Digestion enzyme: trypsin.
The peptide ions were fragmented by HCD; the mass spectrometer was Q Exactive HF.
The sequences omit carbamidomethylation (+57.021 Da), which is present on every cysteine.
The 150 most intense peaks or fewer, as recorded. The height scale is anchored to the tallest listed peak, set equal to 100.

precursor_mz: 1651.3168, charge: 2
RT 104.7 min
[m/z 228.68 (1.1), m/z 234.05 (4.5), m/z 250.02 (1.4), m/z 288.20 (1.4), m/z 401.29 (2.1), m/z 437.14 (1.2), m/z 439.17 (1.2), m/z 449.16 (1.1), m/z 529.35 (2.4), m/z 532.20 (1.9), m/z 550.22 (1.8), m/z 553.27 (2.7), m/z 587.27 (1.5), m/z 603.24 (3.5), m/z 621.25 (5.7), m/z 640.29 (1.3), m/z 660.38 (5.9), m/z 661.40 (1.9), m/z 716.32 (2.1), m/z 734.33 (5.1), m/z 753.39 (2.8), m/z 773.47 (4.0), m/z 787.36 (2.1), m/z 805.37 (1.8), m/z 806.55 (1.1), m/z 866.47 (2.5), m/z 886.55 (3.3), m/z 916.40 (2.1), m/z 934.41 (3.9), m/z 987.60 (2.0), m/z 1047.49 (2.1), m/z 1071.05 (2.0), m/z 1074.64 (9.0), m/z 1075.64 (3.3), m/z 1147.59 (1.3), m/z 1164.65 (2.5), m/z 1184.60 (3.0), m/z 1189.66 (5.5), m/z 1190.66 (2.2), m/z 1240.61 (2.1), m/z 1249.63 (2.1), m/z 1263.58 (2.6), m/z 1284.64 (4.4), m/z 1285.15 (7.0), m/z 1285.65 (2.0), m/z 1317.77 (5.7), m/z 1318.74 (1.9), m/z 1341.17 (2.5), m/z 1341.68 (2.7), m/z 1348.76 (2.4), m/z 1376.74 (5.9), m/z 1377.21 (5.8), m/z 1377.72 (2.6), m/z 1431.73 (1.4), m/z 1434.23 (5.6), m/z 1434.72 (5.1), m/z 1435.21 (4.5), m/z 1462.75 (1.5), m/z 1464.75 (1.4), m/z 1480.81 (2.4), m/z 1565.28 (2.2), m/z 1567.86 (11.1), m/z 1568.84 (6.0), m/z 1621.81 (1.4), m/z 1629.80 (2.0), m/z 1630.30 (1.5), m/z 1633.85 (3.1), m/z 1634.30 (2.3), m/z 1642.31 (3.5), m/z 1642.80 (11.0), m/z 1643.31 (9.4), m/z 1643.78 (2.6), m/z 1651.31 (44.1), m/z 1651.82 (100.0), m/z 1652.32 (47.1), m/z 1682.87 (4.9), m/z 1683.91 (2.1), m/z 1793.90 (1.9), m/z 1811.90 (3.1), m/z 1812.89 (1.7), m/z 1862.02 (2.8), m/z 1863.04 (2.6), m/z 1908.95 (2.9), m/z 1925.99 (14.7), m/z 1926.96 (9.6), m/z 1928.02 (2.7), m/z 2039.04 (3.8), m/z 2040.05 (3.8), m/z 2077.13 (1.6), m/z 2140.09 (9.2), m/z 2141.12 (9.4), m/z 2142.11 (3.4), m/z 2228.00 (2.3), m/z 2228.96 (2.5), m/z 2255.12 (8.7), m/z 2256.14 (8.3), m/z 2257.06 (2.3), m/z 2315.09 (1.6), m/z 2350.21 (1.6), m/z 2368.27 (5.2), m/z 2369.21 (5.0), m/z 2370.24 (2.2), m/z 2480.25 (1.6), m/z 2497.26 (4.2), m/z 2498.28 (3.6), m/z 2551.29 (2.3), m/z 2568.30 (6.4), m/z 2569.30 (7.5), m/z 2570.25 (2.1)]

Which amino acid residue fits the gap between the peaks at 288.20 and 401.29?
Difference 113.09, in line with leucine or isoleucine (L/I) (residue mass 113.08).

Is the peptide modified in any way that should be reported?
Modifications to report: none.

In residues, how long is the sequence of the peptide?
Length: 29 residues.

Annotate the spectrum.
288.20 → y2
401.29 → y3
529.35 → y4
660.38 → y5
773.47 → y6
886.55 → y7
987.60 → y8
1074.64 → y9
1189.66 → y10
1317.77 → y11
1480.81 → y12
1567.86 → y13
1682.87 → y14
1811.90 → y15
1925.99 → y16
2039.04 → y17
2140.09 → y18
2255.12 → y19
1184.60 → y20++
2497.26 → y21
2568.30 → y22
1284.64 → y22++
1341.17 → y23++
1434.23 → y25++
1565.28 → y27++
550.22 → b5
621.25 → b6
734.33 → b7
805.37 → b8
934.41 → b9
1047.49 → b10
1263.58 → b12
2228.00 → b20
1793.90 → y15-H2O
1908.95 → y16-NH3
2350.21 → y20-H2O
2480.25 → y21-NH3
1240.61 → y21-NH3++
2551.29 → y22-NH3
532.20 → b5-H2O
603.24 → b6-H2O
716.32 → b7-H2O
787.36 → b8-H2O
916.40 → b9-H2O
1642.31 → precursor-H2O++
1642.80 → precursor-NH3++
1651.31 → precursor++
1075.64 → y9 M+1
1190.66 → y10 M+1
1285.15 → y22++ M+1
1285.65 → y22++ M+2
1341.68 → y23++ M+1
1434.72 → y25++ M+1
1435.21 → y25++ M+2
1643.31 → precursor-NH3++ M+1
1651.82 → precursor++ M+1
1652.32 → precursor++ M+2
1812.89 → y15 M+1
2040.05 → y17 M+1
2256.14 → y19 M+1
2498.28 → y21 M+1
2569.30 → y22 M+1

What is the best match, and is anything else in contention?
TAFDDAIAELDTLNEDSYKDSTLIMQLLR (secure)

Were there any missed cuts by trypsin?
1 missed, following K19.

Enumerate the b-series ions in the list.
b5, b6, b7, b8, b9, b10, b12 and b20.